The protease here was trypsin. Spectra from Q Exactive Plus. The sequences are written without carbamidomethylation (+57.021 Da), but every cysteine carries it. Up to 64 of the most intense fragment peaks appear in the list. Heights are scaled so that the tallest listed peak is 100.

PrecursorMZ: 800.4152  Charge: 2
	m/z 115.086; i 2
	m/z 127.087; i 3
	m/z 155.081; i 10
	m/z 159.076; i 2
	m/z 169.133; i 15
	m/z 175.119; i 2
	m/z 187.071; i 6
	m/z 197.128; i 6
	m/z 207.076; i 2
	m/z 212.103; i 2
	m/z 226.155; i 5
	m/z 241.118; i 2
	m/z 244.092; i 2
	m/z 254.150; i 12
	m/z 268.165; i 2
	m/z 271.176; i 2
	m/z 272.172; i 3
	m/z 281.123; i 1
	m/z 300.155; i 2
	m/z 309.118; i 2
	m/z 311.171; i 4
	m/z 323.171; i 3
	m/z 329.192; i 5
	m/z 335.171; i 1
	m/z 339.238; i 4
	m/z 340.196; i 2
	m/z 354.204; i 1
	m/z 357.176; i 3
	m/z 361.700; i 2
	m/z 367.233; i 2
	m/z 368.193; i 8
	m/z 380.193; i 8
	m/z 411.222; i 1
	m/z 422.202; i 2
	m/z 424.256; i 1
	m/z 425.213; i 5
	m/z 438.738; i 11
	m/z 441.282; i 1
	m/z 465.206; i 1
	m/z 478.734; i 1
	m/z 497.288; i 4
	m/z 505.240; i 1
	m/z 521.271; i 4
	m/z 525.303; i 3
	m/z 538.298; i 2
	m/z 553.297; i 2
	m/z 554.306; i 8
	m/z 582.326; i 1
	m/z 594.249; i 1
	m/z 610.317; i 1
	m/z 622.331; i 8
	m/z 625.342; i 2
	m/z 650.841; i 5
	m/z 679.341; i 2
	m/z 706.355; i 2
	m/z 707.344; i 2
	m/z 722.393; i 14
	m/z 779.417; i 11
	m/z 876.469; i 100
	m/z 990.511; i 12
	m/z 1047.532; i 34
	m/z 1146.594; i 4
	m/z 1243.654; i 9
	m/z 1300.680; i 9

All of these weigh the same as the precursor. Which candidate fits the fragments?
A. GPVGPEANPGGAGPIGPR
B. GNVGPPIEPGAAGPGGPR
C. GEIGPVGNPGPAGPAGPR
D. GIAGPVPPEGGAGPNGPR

GEIGPVGNPGPAGPAGPR, option C. Matched b and y ions per candidate: 6 for A, 4 for B, 22 for C and 3 for D.

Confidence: very strong
Matched peaks:
127.09 → internal-GP-CO
155.08 → internal-GP
159.08 → a2
169.13 → internal-PV-CO
175.12 → y1
187.07 → b2
197.13 → internal-PV
212.10 → internal-NP
254.15 → internal-GPV
268.17 → internal-IGP
272.17 → y2
300.16 → b3
311.17 → internal-GPVG
323.17 → internal-PGPA
329.19 → y3
357.18 → b4
367.23 → internal-IGPV
368.19 → internal-PVGN
380.19 → internal-PGPAG
438.74 → y10^2
497.29 → y5
525.30 → a6
553.30 → b6
554.31 → y6
582.33 → a7
610.32 → b7
622.33 → y14^2
625.34 → y7
650.84 → y15^2
706.36 → b8-H2O
722.39 → y8
779.42 → y9
876.47 → y10
990.51 → y11
1047.53 → y12
1146.59 → y13
1243.65 → y14
1300.68 → y15